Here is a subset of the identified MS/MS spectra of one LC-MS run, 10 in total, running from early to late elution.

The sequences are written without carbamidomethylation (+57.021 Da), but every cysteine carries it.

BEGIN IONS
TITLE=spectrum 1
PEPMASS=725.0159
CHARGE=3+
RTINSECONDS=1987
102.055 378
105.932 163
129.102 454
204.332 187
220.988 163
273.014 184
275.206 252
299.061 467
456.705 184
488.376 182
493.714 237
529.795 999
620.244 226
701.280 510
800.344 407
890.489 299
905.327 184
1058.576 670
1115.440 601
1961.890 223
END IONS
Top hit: RADGEDGVEGEPASLQTADKK
Conf.: probable
Fragment assignments: 102.06 immonium E, 129.10 y_1-18, 275.21 y_2, 493.71 b_10^2, 529.80 y_10^2, 701.28 b_7, 800.34 b_8, 890.49 y_8, 1058.58 y_10, 1115.44 b_11

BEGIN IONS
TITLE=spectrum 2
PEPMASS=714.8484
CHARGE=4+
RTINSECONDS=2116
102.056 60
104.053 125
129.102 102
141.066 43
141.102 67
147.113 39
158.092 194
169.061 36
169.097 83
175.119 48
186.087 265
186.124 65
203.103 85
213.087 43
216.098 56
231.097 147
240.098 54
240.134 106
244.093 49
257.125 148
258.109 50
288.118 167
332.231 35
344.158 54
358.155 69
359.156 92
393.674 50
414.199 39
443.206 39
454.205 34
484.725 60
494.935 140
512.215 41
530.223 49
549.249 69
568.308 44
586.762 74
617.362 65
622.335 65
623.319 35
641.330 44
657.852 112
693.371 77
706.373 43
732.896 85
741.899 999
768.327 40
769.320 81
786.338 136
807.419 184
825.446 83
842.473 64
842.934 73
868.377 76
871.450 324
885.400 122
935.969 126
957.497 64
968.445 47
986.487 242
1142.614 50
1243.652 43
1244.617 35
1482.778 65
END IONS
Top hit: NAASQQDAVTEGAMPAATGKDQPPSTGKK
Conf.: secure
Fragment assignments: 102.06 immonium E, 104.05 immonium M, 129.10 y_1-18, 141.10 internal-PA-28, 147.11 y_1, 158.09 a_2, 169.06 b_2-17, 169.10 internal-PA, 186.09 b_2, 186.12 internal-GK, 203.10 internal-TE-28, 213.09 internal-TE-18, 216.10 internal-SQ, 231.10 internal-TE, 240.10 b_3-17, 240.13 internal-PAA, 244.09 internal-QD, 257.13 b_3, 258.11 internal-EGA, 288.12 internal-TEG, 332.23 y_3, 344.16 b_4, 359.16 internal-TEGA, 414.20 internal-QDAV, 454.21 b_5-18, 494.94 y_15^3, 568.31 internal-PPSTGK, 617.36 y_6, 622.34 y_12^2, 657.85 y_13^2, 693.37 y_14^2, 732.90 y_15-18^2, 741.90 y_15^2, 768.33 b_8-18, 786.34 b_8, 807.42 y_16^2, 825.45 y_8-17, 842.47 y_8, 842.93 y_17^2, 868.38 b_9-17, 871.45 y_18^2, 885.40 b_9, 935.97 y_19^2, 957.50 y_9, 968.45 b_10-18, 986.49 y_20^2, 1142.61 y_11, 1243.65 y_12, 1482.78 y_15

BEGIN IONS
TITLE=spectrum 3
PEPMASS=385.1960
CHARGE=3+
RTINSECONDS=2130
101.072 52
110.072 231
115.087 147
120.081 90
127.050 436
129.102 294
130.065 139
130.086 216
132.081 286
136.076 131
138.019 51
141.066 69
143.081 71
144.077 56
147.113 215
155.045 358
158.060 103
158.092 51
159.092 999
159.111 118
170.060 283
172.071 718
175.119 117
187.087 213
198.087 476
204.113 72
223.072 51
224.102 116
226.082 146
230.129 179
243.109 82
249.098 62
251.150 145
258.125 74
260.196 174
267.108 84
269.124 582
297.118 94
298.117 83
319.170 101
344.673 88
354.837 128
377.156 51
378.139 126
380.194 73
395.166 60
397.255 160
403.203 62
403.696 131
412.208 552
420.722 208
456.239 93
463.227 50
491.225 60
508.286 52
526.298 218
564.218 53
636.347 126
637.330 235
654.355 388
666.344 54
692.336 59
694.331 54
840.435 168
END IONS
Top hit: GNAAWQEHLK
Conf.: secure
Fragment assignments: 101.07 immonium Q, 110.07 immonium H, 115.09 internal-AA-28, 129.10 y_1-18, 130.09 y_1-17, 143.08 internal-AA, 144.08 a_2, 147.11 y_1, 155.05 b_2-17, 159.09 immonium W, 172.07 b_2, 226.08 b_3-17, 230.13 internal-AW-28, 243.11 b_3, 249.10 internal-EH-18, 251.15 internal-HL, 258.13 internal-AW, 260.20 y_2, 267.11 internal-EH, 297.12 b_4-17, 319.17 y_5-17^2, 377.16 internal-QEH-18, 380.19 internal-EHL, 395.17 internal-QEH, 397.26 y_3, 412.21 y_6-17^2, 420.72 y_6^2, 456.24 y_7^2, 508.29 y_4-18, 526.30 y_4, 636.35 y_5-18, 637.33 y_5-17, 654.36 y_5, 840.44 y_6

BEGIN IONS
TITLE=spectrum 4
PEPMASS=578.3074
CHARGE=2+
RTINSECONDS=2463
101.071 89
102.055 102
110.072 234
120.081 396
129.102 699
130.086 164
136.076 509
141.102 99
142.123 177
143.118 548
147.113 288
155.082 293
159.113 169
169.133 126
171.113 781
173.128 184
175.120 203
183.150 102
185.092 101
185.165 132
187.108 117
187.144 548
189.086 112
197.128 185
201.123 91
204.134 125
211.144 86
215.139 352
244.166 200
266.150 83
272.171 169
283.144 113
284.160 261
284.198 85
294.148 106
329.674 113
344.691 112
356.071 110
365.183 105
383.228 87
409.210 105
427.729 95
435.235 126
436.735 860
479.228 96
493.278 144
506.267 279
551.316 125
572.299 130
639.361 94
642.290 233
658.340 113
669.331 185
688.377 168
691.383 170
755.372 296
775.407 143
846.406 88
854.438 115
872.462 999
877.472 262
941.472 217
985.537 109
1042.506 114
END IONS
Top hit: ITSVLYNAM[Oxidation]K
Conf.: secure
Fragment assignments: 129.10 y_1-18, 130.09 y_1-17, 136.08 immonium Y, 147.11 y_1, 187.14 a_2, 197.13 b_2-18, 215.14 b_2, 284.16 b_3-18, 294.15 y_2, 365.18 y_3, 383.23 b_4-18, 427.73 y_7^2, 479.23 y_4, 642.29 y_5, 755.37 y_6, 854.44 y_7, 877.47 y_8-64, 941.47 y_8, 1042.51 y_9

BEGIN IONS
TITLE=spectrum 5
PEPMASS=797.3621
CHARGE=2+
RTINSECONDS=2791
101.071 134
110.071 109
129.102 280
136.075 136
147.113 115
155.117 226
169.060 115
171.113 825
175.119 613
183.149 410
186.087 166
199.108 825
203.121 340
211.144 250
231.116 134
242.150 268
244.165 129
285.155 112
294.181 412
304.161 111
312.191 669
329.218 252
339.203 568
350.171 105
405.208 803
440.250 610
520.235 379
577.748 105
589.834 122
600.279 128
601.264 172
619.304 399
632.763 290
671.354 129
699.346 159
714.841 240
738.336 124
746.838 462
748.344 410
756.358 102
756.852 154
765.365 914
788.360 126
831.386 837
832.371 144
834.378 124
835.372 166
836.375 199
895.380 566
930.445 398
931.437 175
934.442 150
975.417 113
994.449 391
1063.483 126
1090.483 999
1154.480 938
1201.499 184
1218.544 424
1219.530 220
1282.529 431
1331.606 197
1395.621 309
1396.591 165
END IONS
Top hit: TPLQCVM[Oxidation]EVDTER
Conf.: secure
Fragment assignments: 101.07 immonium Q, 171.11 a_2, 175.12 y_1, 183.15 internal-PL-28, 199.11 b_2, 211.14 internal-PL, 242.15 internal-LQ, 294.18 b_3-18, 304.16 y_2, 312.19 b_3, 339.20 internal-PLQ, 405.21 y_3, 440.25 b_4, 520.24 y_4, 577.75 y_9^2, 600.28 b_5, 619.30 y_5, 632.76 y_10-18^2, 671.35 a_6, 699.35 b_6, 714.84 y_12-64^2, 746.84 y_12^2, 748.34 y_6, 765.37 precursor-64^2, 788.36 precursor-18^2, 831.39 y_7-64, 895.38 y_7, 930.45 y_8-64, 975.42 b_8, 994.45 y_8, 1090.48 y_9-64, 1154.48 y_9, 1218.54 y_10-64, 1282.53 y_10, 1395.62 y_11

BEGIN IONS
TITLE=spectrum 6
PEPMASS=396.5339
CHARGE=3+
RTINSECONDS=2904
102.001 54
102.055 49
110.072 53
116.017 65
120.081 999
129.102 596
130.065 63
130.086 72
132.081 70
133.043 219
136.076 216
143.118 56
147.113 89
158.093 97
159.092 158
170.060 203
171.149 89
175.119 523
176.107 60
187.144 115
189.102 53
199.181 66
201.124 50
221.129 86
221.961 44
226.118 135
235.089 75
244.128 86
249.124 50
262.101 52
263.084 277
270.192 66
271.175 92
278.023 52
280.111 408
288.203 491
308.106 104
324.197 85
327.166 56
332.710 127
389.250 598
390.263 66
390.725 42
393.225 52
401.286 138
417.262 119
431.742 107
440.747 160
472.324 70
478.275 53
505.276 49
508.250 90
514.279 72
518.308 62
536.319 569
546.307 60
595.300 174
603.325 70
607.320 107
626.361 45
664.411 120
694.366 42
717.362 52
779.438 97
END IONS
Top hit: CFTDKFTLR
Conf.: secure
Fragment assignments: 120.08 immonium F, 133.04 a_1, 158.09 y_1-17, 175.12 y_1, 221.13 internal-FT-28, 244.13 internal-DK, 249.12 internal-FT, 270.19 y_2-18, 271.18 y_2-17, 280.11 a_2, 288.20 y_2, 308.11 b_2, 324.20 y_5-17^2, 332.71 y_5^2, 389.25 y_3, 431.74 y_7-18^2, 440.75 y_7^2, 505.28 y_8-18^2, 514.28 y_8^2, 518.31 y_4-18, 536.32 y_4, 664.41 y_5, 779.44 y_6

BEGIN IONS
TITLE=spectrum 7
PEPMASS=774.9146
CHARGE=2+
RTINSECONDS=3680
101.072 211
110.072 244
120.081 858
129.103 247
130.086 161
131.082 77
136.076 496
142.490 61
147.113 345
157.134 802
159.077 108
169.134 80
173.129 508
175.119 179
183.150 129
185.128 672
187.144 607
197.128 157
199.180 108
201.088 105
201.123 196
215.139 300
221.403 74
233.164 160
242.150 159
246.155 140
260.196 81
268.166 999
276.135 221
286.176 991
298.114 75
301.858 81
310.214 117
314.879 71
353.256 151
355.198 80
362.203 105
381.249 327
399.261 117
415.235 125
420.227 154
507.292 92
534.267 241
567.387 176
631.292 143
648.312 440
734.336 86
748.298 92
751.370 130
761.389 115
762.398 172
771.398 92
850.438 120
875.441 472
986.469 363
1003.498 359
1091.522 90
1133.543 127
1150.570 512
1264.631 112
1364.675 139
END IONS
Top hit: ALTLFQNINNCLK
Conf.: secure
Fragment assignments: 101.07 immonium Q, 120.08 immonium F, 129.10 y_1-18, 130.09 y_1-17, 147.11 y_1, 157.13 a_2, 185.13 b_2, 187.14 internal-LT-28, 197.13 internal-LT-18, 215.14 internal-LT, 260.20 y_2, 268.17 b_3-18, 276.14 internal-FQ, 286.18 b_3, 381.25 b_4-18, 399.26 b_4, 420.23 y_3, 534.27 y_4, 631.29 y_5-17, 648.31 y_5, 761.39 y_6, 771.40 b_7-17, 875.44 y_7, 986.47 y_8-17, 1003.50 y_8, 1133.54 y_9-17, 1150.57 y_9

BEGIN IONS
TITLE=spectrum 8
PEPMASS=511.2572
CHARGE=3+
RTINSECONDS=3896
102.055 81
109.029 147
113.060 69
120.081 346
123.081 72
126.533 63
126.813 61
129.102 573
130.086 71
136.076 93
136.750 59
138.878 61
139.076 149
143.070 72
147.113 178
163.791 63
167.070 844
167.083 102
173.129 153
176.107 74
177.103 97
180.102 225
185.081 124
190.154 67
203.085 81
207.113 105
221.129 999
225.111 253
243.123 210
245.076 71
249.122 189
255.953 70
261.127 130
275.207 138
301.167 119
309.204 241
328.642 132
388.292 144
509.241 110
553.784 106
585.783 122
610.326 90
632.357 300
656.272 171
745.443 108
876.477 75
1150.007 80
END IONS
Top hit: TFLM[Oxidation]M[Oxidation]MIEDIKK
Conf.: probable
Fragment assignments: 102.06 immonium E, 120.08 immonium F, 129.10 y_1-18, 130.09 y_1-17, 147.11 y_1, 221.13 a_2, 249.12 b_2, 275.21 y_2, 388.29 y_3, 509.24 b_4, 553.78 y_9-64^2, 585.78 y_9^2, 632.36 y_5, 656.27 b_5, 745.44 y_6, 876.48 y_7

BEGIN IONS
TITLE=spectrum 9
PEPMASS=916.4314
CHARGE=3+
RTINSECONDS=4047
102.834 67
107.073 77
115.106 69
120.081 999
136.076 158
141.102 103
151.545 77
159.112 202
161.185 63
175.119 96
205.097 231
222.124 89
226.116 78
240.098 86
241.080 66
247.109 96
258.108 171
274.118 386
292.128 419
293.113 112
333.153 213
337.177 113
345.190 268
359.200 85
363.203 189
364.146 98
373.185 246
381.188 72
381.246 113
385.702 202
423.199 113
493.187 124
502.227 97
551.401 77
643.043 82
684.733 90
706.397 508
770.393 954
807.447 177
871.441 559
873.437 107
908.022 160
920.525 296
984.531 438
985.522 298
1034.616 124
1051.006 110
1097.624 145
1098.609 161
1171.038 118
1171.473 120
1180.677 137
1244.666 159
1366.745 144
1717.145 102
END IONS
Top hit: FGSVQEYEACFGQFILTPHIM[Oxidation]TR
Conf.: probable
Fragment assignments: 120.08 immonium F, 136.08 immonium Y, 175.12 y_1, 205.10 b_2, 240.10 internal-QE-18, 258.11 internal-QE, 274.12 b_3-18, 292.13 b_3, 293.11 internal-EY, 333.15 internal-FGQ, 337.18 y_5^2, 373.19 b_4-18, 385.70 y_6^2, 423.20 y_3, 493.19 internal-CFGQ, 502.23 b_5-17, 706.40 y_6-64, 770.39 y_6, 807.45 y_7-64, 871.44 y_7, 920.53 y_8-64, 984.53 y_8, 1097.62 y_9, 1171.47 b_10, 1180.68 y_10-64, 1244.67 y_10

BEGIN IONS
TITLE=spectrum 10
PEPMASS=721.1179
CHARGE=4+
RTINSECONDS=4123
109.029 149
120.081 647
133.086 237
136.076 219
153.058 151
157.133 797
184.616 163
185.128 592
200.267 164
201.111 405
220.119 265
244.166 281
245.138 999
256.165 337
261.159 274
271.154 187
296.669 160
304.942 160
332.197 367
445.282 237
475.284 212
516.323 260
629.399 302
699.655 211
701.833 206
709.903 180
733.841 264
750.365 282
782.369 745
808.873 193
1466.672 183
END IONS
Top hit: AIALFLLPACTFPPPHLEDNM[Oxidation]LCPK
Conf.: probable
Fragment assignments: 120.08 immonium F, 157.13 a_2, 185.13 b_2, 244.17 y_2, 256.17 b_3, 261.16 internal-LF, 332.20 internal-ALF, 445.28 internal-IALF, 516.32 b_5, 629.40 b_6, 733.84 y_12^2, 750.37 y_13-64^2, 782.37 y_13^2, 1466.67 y_12

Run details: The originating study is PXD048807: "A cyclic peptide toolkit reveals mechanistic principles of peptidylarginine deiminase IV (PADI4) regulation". The sample originates from Mus musculus. Sample conditions: strain: E14 mouse embryonic stem cells; material: cell lysate; genotype: stable expression of human PADI4; extract: cyclic peptide pull-down. Proteolysis: trypsin. MS instrument: Q Exactive | fragmentation: HCD.